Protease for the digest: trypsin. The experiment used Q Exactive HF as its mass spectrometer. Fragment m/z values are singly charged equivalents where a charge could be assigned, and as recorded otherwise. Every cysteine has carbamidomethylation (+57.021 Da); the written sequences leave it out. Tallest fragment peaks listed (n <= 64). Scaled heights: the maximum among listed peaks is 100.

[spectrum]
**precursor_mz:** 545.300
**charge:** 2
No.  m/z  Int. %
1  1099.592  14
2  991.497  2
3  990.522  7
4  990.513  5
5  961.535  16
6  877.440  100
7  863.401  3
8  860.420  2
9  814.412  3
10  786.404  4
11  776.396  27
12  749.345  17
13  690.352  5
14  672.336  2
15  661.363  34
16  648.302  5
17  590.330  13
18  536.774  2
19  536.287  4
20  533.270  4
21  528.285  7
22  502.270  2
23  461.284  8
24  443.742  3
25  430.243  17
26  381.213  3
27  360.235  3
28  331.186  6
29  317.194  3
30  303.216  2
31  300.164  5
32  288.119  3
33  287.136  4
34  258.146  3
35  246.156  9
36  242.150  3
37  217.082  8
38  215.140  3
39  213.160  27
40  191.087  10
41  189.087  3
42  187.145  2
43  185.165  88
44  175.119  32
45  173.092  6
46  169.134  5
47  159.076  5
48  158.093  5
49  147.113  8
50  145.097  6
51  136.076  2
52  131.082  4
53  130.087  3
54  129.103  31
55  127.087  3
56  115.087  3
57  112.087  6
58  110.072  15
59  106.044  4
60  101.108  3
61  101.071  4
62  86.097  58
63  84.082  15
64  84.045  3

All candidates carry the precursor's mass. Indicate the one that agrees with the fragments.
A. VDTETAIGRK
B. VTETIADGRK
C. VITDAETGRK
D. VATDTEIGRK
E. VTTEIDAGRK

The peptide is VITDAETGRK (C). Number of matched b and y ions: 4 for A, 4 for B, 11 for C, 4 for D and 4 for E.

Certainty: 0.99
Marked peaks: 84.045: imm(E-H2O), 84.082: imm(K-NH3), 86.097: imm(L/I), 101.108: imm(K), 112.087: imm(R-NH3), 129.103: y1-H2O, 130.087: y1-NH3, 131.082: internal TG-CO, 147.113: y1, 159.076: internal TG, 185.165: a2, 187.145: internal IT-CO, 189.087: internal TD-CO, 213.160: b2, 215.140: internal IT, 217.082: internal TD, 288.119: internal TDA, 303.216: y2, 331.186: y6^2+, 360.235: y3, 461.284: y4, 590.330: y5, 661.363: y6, 776.396: y7, 860.420: y8-NH3, 877.440: y8, 990.522: y9